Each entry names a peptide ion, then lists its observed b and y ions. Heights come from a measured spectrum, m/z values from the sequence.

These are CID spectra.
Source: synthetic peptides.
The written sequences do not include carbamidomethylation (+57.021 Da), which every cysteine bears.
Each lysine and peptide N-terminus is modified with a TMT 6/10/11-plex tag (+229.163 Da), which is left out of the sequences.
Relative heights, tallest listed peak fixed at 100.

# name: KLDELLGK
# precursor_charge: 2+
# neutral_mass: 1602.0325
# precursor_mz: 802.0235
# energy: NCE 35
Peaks
peak_mz 330.236 | int 1 | id y4²⁺
peak_mz 376.276 | int 16 | id y1
peak_mz 433.297 | int 39 | id y2
peak_mz 472.794 | int 3 | id b4²⁺
peak_mz 508.813 | int 1 | id y7²⁺
peak_mz 529.337 | int 4 | id b5²⁺
peak_mz 546.381 | int 22 | id y3
peak_mz 585.879 | int 8 | id b6²⁺
peak_mz 587.428 | int 30 | id b1
peak_mz 614.389 | int 5 | id b7²⁺
peak_mz 659.465 | int 33 | id y4
peak_mz 700.512 | int 21 | id b2
peak_mz 788.508 | int 95 | id y5
peak_mz 815.539 | int 100 | id b3
peak_mz 903.535 | int 19 | id y6
peak_mz 944.582 | int 23 | id b4
peak_mz 1016.619 | int 36 | id y7
peak_mz 1057.666 | int 28 | id b5
peak_mz 1170.750 | int 33 | id b6
peak_mz 1227.771 | int 12 | id b7
END

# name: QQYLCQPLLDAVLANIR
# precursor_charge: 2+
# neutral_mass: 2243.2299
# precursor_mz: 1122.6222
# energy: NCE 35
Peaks
peak_mz 358.229 | int 15 | id b1
peak_mz 402.246 | int 3 | id y3
peak_mz 473.283 | int 16 | id y4
peak_mz 486.287 | int 10 | id b2
peak_mz 492.795 | int 7 | id y9²⁺
peak_mz 586.367 | int 13 | id y5
peak_mz 597.864 | int 2 | id y11²⁺
peak_mz 649.351 | int 27 | id b3
peak_mz 661.893 | int 4 | id y12²⁺
peak_mz 685.436 | int 8 | id y6
peak_mz 756.473 | int 100 | id y7
peak_mz 762.435 | int 40 | id b4
peak_mz 871.500 | int 22 | id y8
peak_mz 879.982 | int 7 | id y15²⁺
peak_mz 922.465 | int 34 | id b5
peak_mz 944.011 | int 2 | id y16²⁺
peak_mz 984.584 | int 19 | id y9
peak_mz 1050.524 | int 74 | id b6
peak_mz 1097.668 | int 7 | id y10
peak_mz 1147.577 | int 4 | id b7
peak_mz 1194.720 | int 92 | id y11
peak_mz 1260.661 | int 15 | id b8
peak_mz 1322.779 | int 10 | id y12
peak_mz 1373.745 | int 12 | id b9
peak_mz 1482.810 | int 53 | id y13
peak_mz 1488.772 | int 97 | id b10
peak_mz 1559.809 | int 5 | id b11
peak_mz 1595.894 | int 28 | id y14
peak_mz 1658.877 | int 7 | id b12
peak_mz 1758.957 | int 2 | id y15
peak_mz 1771.961 | int 6 | id b13
peak_mz 1887.016 | int 13 | id y16
peak_mz 1957.042 | int 3 | id b15
END

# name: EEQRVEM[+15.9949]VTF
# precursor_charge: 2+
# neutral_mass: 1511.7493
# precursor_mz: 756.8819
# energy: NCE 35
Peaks
peak_mz 488.255 | int 40 | id b2
peak_mz 500.767 | int 60 | id b6²⁺
peak_mz 574.284 | int 40 | id b7²⁺
peak_mz 623.819 | int 40 | id b8²⁺
peak_mz 642.280 | int 60 | id y5
peak_mz 674.342 | int 100 | id b9²⁺
peak_mz 1025.508 | int 20 | id y8
END

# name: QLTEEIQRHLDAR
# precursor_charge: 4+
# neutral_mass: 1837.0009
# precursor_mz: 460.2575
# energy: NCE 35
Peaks
peak_mz 175.119 | int 9 | id y1
peak_mz 237.637 | int 7 | id y4²⁺
peak_mz 246.156 | int 78 | id y2
peak_mz 299.167 | int 3 | id y7³⁺
peak_mz 306.167 | int 3 | id y5²⁺
peak_mz 336.861 | int 32 | id y8³⁺
peak_mz 358.229 | int 61 | id b1
peak_mz 361.183 | int 21 | id y3
peak_mz 379.876 | int 47 | id y9³⁺
peak_mz 384.217 | int 10 | id y6²⁺
peak_mz 422.890 | int 36 | id y10³⁺
peak_mz 448.246 | int 79 | id y7²⁺
peak_mz 471.313 | int 66 | id b2
peak_mz 474.267 | int 16 | id y4
peak_mz 493.282 | int 15 | id b10³⁺
peak_mz 494.267 | int 5 | id y12³⁺
peak_mz 504.789 | int 47 | id y8²⁺
peak_mz 531.625 | int 96 | id b11³⁺
peak_mz 555.304 | int 16 | id b12³⁺
peak_mz 569.310 | int 83 | id y9²⁺
peak_mz 572.361 | int 32 | id b3
peak_mz 611.326 | int 18 | id y5
peak_mz 614.348 | int 12 | id b8²⁺
peak_mz 633.831 | int 100 | id y10²⁺
peak_mz 682.878 | int 36 | id b9²⁺
peak_mz 684.355 | int 35 | id y11²⁺
peak_mz 701.403 | int 25 | id b4
peak_mz 739.420 | int 1 | id b10²⁺
peak_mz 740.897 | int 2 | id y12²⁺
peak_mz 830.446 | int 14 | id b5
peak_mz 832.452 | int 2 | id b12²⁺
END

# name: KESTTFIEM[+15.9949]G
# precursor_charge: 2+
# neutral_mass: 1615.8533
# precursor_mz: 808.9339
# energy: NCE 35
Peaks
peak_mz 503.303 | int 7 | id b5²⁺
peak_mz 576.837 | int 48 | id b6²⁺
peak_mz 587.428 | int 3 | id b1
peak_mz 633.379 | int 66 | id b7²⁺
peak_mz 697.900 | int 100 | id b8²⁺
peak_mz 716.471 | int 7 | id b2
peak_mz 771.418 | int 38 | id b9²⁺
peak_mz 904.550 | int 3 | id b4
peak_mz 1005.598 | int 7 | id b5
peak_mz 1152.667 | int 14 | id b6
peak_mz 1265.751 | int 21 | id b7
peak_mz 1394.793 | int 7 | id b8
END

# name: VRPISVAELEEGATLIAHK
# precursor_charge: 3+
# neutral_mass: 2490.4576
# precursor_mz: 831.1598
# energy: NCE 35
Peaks
peak_mz 257.171 | int 3 | id y2²⁺
peak_mz 292.690 | int 5 | id y3²⁺
peak_mz 329.239 | int 1 | id b1
peak_mz 349.232 | int 5 | id y4²⁺
peak_mz 376.276 | int 45 | id y1
peak_mz 391.758 | int 2 | id b5²⁺
peak_mz 405.774 | int 5 | id y5²⁺
peak_mz 441.292 | int 3 | id b6²⁺
peak_mz 456.297 | int 6 | id y6²⁺
peak_mz 476.811 | int 5 | id b7²⁺
peak_mz 485.340 | int 3 | id b2
peak_mz 491.816 | int 3 | id y7²⁺
peak_mz 513.335 | int 78 | id y2
peak_mz 520.327 | int 9 | id y8²⁺
peak_mz 541.332 | int 31 | id b8²⁺
peak_mz 584.372 | int 100 | id y3
peak_mz 584.848 | int 21 | id y9²⁺
peak_mz 597.874 | int 22 | id b9²⁺
peak_mz 649.369 | int 5 | id y10²⁺
peak_mz 662.395 | int 52 | id b10²⁺
peak_mz 695.477 | int 6 | id b4
peak_mz 697.456 | int 82 | id y4
peak_mz 705.911 | int 3 | id y11²⁺
peak_mz 726.917 | int 37 | id b11²⁺
peak_mz 755.427 | int 77 | id b12²⁺
peak_mz 770.433 | int 2 | id y12²⁺
peak_mz 782.509 | int 10 | id b5
peak_mz 790.946 | int 93 | id b13²⁺
peak_mz 805.951 | int 3 | id y13²⁺
peak_mz 810.540 | int 36 | id y5
peak_mz 841.470 | int 67 | id b14²⁺
peak_mz 881.577 | int 6 | id b6
peak_mz 898.012 | int 70 | id b15²⁺
peak_mz 899.001 | int 8 | id y15²⁺
peak_mz 911.588 | int 26 | id y6
peak_mz 952.614 | int 6 | id b7
peak_mz 954.554 | int 92 | id b16²⁺
peak_mz 955.543 | int 17 | id y16²⁺
peak_mz 982.625 | int 8 | id y7
peak_mz 990.072 | int 87 | id b17²⁺
peak_mz 1004.070 | int 5 | id y17²⁺
peak_mz 1039.646 | int 16 | id y8
peak_mz 1058.602 | int 29 | id b18²⁺
peak_mz 1081.657 | int 16 | id b8
peak_mz 1168.689 | int 18 | id y9
peak_mz 1194.741 | int 8 | id b9
peak_mz 1297.731 | int 3 | id y10
peak_mz 1323.783 | int 10 | id b10
peak_mz 1410.815 | int 1 | id y11
peak_mz 1452.826 | int 7 | id b11
peak_mz 1509.847 | int 3 | id b12
peak_mz 1580.885 | int 5 | id b13
peak_mz 1681.932 | int 2 | id b14
peak_mz 1795.016 | int 2 | id b15
peak_mz 1796.996 | int 1 | id y15
peak_mz 1908.100 | int 2 | id b16
peak_mz 1979.137 | int 2 | id b17
END